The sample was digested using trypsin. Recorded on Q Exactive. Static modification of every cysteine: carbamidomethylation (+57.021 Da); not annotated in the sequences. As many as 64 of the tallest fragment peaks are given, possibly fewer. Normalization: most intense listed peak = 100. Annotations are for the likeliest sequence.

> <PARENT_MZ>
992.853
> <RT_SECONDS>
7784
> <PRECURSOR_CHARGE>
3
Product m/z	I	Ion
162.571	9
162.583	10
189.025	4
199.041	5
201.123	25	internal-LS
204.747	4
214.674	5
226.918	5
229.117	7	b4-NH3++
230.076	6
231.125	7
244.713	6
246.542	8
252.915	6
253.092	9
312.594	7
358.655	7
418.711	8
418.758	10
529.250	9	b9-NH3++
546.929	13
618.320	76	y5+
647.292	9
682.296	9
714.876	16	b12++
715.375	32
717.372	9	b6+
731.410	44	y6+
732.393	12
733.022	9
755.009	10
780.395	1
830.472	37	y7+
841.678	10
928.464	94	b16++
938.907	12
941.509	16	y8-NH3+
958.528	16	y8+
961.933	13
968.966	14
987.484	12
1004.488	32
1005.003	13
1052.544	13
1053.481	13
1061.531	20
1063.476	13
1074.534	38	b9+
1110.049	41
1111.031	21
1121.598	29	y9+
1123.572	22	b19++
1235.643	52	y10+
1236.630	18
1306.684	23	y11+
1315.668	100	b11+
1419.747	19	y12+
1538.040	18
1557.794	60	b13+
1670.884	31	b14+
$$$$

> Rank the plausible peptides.
- [-17.0265]-QKHPDKEVEQLIELANYQVLSQQQK [very high]

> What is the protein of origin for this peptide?
Sodium/calcium exchanger 1-like isoform X1 (LOC113117145, A0A6P6R6B0, Carassius auratus), residues 340 to 364; number of other genes with the same peptide: 1.